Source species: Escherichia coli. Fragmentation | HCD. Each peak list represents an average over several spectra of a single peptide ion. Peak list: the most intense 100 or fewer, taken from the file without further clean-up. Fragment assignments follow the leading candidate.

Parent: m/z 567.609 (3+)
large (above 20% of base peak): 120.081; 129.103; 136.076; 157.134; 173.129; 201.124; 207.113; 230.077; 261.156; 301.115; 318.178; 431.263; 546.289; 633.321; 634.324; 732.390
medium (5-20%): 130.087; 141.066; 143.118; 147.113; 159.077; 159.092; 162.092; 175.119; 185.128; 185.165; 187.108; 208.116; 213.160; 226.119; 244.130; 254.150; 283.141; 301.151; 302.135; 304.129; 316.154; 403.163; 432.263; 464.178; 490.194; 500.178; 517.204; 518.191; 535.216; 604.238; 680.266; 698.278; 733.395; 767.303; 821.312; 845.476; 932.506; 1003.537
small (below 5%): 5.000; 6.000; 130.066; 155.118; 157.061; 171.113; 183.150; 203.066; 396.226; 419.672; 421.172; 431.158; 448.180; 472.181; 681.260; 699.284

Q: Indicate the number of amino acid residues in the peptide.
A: Residue count: 16.

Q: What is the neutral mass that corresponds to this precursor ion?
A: From (m/z − 1.00728) × 3 we get 1699.805 Da.

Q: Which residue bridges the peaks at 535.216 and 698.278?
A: The residue matching the gap of 163.062 is tyrosine (Y), residue mass 163.063.

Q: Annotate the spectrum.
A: y1 (147.11), y2 (261.16), y3 (318.18), y4 (431.26), y5 (546.29), y6 (633.32), y7 (732.39), y8 (845.48), y9 (932.51), y10 (1003.54), b4 (464.18), b5 (535.22), b6 (698.28), y1-H2O (129.10), y1-NH3 (130.09), y2-NH3 (244.13), y3-NH3 (301.15), b5-H2O (517.20), b5-NH3 (518.19), b6-H2O (680.27), a2 (207.11), internal AS-H2O (141.07), internal IG-CO (143.12), internal AS (159.08), internal IG (171.11), internal SL-CO (173.13), internal LV-CO (185.17), internal VS (187.11), internal SL (201.12), internal SD (203.07), internal LV (213.16), internal ND (230.08), internal NDA (301.12), internal VSD (302.14), internal SDI (316.15), internal DAYA (421.17), internal FNDA (448.18), immonium F (120.08), immonium Y (136.08), a2 13C (208.12), y4 13C (432.26), y6 13C (634.32), b6-H2O 13C (681.26), b6 13C (699.28), y7 13C (733.40)

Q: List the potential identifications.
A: SFNDAYASLVSDIGNK 99%

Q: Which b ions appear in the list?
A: b4, b5 and b6.

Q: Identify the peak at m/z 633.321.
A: The ion y6 accounts for m/z 633.321: the last 6 residues (SDIGNK), charge 1+.

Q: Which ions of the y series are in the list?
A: y1, y2, y3, y4, y5, y6, y7, y8, y9 and y10.

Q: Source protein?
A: Flagellar hook-associated protein 1 (flgK, P33235), residues 467 to 482.